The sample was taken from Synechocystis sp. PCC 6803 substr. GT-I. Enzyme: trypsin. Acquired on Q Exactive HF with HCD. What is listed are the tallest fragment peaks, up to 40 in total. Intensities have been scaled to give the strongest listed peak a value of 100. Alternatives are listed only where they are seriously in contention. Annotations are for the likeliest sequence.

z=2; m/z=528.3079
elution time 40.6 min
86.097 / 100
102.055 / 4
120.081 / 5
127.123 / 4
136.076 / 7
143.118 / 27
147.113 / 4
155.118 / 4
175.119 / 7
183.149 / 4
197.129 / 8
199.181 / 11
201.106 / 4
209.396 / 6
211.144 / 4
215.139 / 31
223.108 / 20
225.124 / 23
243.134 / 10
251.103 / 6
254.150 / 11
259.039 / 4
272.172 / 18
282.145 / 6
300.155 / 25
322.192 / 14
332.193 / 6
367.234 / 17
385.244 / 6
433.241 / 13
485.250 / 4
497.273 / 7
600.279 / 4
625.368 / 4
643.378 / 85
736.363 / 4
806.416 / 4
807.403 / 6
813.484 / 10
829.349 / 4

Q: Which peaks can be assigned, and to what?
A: 147.113 y1 +K | 332.193 y3 +NA | 433.241 y4 +T | 643.378 y6 +PL | 322.192 y6^2 | 813.484 y8 +GI | 243.134 b2 +EL | 300.155 b3 +G | 625.368 y6-18 | 225.124 b2-18 | 282.145 b3-18 | 102.055 a1 | 215.139 a2 | 183.149 internal-IP-28 | 211.144 internal-IP | 497.273 internal-PLTNA | 86.097 immonium L/I

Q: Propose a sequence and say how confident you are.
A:
1. ELGIPLTNAK	firm